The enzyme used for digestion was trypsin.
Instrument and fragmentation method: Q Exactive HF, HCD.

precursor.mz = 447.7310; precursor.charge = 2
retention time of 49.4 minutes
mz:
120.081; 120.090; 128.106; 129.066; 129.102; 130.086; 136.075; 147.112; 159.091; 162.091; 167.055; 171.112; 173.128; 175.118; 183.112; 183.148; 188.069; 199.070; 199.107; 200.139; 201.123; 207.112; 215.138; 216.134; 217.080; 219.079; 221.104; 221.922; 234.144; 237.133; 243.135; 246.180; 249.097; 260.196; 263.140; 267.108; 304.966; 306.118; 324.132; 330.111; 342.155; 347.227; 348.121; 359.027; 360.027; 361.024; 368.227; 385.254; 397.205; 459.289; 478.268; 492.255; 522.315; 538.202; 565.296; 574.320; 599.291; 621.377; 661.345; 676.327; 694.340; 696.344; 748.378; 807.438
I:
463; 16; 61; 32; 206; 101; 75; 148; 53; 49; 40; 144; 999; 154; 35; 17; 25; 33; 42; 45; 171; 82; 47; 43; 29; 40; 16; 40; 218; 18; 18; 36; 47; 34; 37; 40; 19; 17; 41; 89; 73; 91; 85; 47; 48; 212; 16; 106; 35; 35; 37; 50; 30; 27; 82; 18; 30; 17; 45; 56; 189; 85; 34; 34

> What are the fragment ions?
147.112 is y1; 234.144 is y2; 347.227 is y3; 478.268 is y4; 565.296 is y5; 694.340 is y6; 201.123 is b2; 129.102 is y1-H2O; 130.086 is y1-NH3; 216.134 is y2-H2O; 676.327 is y6-H2O; 183.112 is b2-H2O; 173.128 is a2; 199.070 is int(ES-H2O); 215.138 is int(LE-CO); 217.080 is int(ES); 219.079 is int(SM); 243.135 is int(LE); 330.111 is int(ESM-H2O); 348.121 is int(ESM)

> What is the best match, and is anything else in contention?
  SLESMLSK: 99%

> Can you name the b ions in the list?
b2.

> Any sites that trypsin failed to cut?
None.

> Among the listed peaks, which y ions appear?
y1, y2, y3, y4, y5 and y6.

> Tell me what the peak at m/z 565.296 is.
Identity of m/z 565.296: y5 - the last 5 residues (SMLSK), charge 1+.